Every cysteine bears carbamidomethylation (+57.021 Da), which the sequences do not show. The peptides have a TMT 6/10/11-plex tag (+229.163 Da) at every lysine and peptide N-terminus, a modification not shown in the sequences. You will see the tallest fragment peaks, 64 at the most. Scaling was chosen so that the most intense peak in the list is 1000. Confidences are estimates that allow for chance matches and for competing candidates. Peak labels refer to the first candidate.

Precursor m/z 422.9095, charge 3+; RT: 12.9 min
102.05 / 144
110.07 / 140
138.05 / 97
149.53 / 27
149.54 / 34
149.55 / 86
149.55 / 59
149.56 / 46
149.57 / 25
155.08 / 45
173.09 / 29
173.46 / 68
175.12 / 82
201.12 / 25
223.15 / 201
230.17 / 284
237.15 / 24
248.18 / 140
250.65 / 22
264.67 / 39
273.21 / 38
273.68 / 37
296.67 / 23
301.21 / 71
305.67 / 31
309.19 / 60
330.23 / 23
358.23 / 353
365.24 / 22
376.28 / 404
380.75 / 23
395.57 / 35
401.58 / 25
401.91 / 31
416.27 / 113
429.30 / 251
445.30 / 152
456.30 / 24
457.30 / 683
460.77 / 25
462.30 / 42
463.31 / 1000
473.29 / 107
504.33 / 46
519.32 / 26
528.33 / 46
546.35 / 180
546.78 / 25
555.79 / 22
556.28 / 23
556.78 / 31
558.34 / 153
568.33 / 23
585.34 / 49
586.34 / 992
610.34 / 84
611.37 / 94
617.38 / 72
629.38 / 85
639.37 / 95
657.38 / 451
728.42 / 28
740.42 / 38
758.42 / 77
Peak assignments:
  376.28 y(1) +K
  463.31 y(2) +S
  610.34 y(3) +M(ox)
  305.67 y(3)^2
  301.21 b(1) +A
  358.23 b(2) +G
  457.30 b(3) +V
  586.34 b(4) +E
  657.38 b(5) +A
  445.30 y(2)-18
  223.15 y(2)-18^2
  546.35 y(3)-64
  273.68 y(3)-64^2
  296.67 y(3)-18^2
  617.38 y(4)-64
  568.33 b(4)-18
  639.37 b(5)-18
  740.42 b(6)-64
  273.21 a(1)
  330.23 a(2)
  429.30 a(3)
  558.34 a(4)
  629.38 a(5)
  401.58 precursor-64^3
  102.05 imm(E)
  230.17 cleaved tag
  401.91 precursor-64^3 13C
Possible peptides: {"AGVEAM(ox)SK": 0.99}
Mods: oxidation on M6 | Monoisotopic mass: 1265.7055 Da | Error: +0.9 ppm | Cleavages seen: 7 of 7 | Source protein: 2,4-dienoyl-CoA reductase [(3E)-enoyl-CoA-producing], mitochondrial (DECR1, Q16698) | Protein's organism: Homo sapiens

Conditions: The sample was obtained from Homo sapiens. Experimental condition: material: sperm from semen; clinical group: normal. Digest: trypsin. Note that the data were acquired on Orbitrap Fusion with HCD fragmentation.